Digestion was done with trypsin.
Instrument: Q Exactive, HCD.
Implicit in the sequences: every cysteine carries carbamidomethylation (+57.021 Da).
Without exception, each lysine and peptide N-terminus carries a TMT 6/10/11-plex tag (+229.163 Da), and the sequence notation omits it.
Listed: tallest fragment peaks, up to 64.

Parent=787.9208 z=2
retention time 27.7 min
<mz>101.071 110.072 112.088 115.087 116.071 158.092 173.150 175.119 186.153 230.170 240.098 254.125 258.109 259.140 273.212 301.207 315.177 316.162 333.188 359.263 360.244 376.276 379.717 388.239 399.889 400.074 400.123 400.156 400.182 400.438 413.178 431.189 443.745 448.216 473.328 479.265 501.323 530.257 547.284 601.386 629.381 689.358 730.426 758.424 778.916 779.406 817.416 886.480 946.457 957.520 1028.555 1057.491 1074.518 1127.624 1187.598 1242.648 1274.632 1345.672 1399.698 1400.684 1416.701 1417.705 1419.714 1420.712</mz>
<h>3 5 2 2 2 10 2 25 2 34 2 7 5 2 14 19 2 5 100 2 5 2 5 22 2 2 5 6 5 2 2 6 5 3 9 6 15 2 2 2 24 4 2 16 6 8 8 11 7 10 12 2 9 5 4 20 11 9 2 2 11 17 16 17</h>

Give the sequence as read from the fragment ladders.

Precursor m/z = 787.9208, charge = 2+, neutral mass = 1573.827 Da.

y ions in order from the C-terminus, measured from water plus a proton (19.018):
y1 175.119: +156.101 = R
y3 333.188: +158.069 = a gap that could be A + S, or G + T
y4 448.216: +115.028 = D
y5 547.284: +99.068 = V
y7 689.358: +142.074 = a gap consistent with A + A
y8 817.416: +128.058 = Q
y9 946.457: +129.041 = E
y10 1074.518: +128.061 = Q
y11 1187.598: +113.080 = L/I
y12 1274.632: +87.034 = S
Last y ion to whole peptide (MH+): 300.20 = A with the terminal +229.16

In the b series, reading runs from the N-terminus and begins at a proton (1.007):
b1 301.207: +300.200 = A with the terminal +229.16
b2 388.239: +87.032 = S
b3 501.323: +113.084 = L/I
b4 629.381: +128.058 = Q
b5 758.424: +129.043 = E
b6 886.480: +128.056 = Q
b7 957.520: +71.040 = A
b8 1028.555: +71.035 = A
b9 1127.624: +99.069 = V
b10 1242.648: +115.024 = D
MH+ less water exceeds the last b ion by 314.18, corresponding to unidentified residues

From these steps alone: ASLQEQAAVD[gap 158.069]R. L stands for leucine or isoleucine, which have the same mass.

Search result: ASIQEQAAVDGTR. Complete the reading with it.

Gap 158.069 -> GT (158.069)
Total: 1573.826 Da calculated, 1573.827 Da from the precursor.

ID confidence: almost certain
Fragment assignments: [(101.07, "Q immonium"), (112.09, "R-NH3 immonium"), (158.09, "y1-NH3"), (175.12, "y1"), (230.17, "tag ion"), (240.10, "internal QE-H2O"), (258.11, "internal QE"), (259.14, "y2-NH3"), (273.21, "a1"), (301.21, "b1"), (315.18, "y3-H2O"), (316.16, "y3-NH3"), (333.19, "y3"), (360.24, "a2"), (388.24, "b2"), (400.18, "internal EQAA"), (431.19, "y4-NH3"), (448.22, "y4"), (473.33, "a3"), (501.32, "b3"), (530.26, "y5-NH3"), (547.28, "y5"), (601.39, "a4"), (629.38, "b4"), (689.36, "y7"), (730.43, "a5"), (758.42, "b5"), (778.92, "parent-H2O²⁺"), (779.41, "parent-NH3²⁺"), (817.42, "y8"), (886.48, "b6"), (946.46, "y9"), (957.52, "b7"), (1028.56, "b8"), (1057.49, "y10-NH3"), (1074.52, "y10"), (1127.62, "b9"), (1187.60, "y11"), (1242.65, "b10"), (1274.63, "y12")]